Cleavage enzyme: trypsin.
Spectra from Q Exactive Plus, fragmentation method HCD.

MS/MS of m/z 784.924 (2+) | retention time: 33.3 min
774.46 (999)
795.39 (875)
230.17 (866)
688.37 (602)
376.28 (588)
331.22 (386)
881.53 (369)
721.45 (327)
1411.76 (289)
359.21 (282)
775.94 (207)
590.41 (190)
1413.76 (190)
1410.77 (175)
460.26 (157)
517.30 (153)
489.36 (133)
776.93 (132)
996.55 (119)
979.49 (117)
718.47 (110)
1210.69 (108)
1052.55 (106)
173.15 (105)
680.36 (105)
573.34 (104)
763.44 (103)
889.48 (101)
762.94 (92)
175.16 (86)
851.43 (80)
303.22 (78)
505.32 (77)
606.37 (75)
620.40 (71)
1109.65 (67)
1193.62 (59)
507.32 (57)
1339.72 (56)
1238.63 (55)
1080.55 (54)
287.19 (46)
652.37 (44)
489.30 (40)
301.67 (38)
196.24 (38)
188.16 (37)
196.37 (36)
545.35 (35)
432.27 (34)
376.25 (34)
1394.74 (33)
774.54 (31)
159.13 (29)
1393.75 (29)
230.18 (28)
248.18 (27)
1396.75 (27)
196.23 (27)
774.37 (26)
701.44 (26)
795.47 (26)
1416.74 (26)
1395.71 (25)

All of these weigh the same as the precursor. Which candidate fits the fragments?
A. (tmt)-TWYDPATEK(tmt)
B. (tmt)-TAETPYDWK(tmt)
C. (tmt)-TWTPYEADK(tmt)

Which one? A, (tmt)-TWYDPATEK(tmt). b and y ions with a match: 11 for A, 3 for B and 5 for C.

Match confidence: 0.99
Interpreted peaks: intact tag = 230.17; a1 = 303.22; b1 = 331.22; y1 = 376.28; a2 = 489.30; y2 = 505.32; b2 = 517.30; y3 = 606.37; a3 = 652.37; b3 = 680.36; y5 = 774.46; b4 = 795.39; y6 = 889.48; y7 = 1052.55; y8 = 1238.63
Likely interfering peptide: (tmt)-ETLDYQTLK(tmt) (2+, m/z 784.95): b2 = 460.26; y2 = 489.36; b3 = 573.34; y3 = 590.41; b4 = 688.37; y4 = 718.47; b5 = 851.43; y5 = 881.53; b6 = 979.49; y6 = 996.55; b7 = 1080.55; y7 = 1109.65; b8 = 1193.62; y8 = 1210.69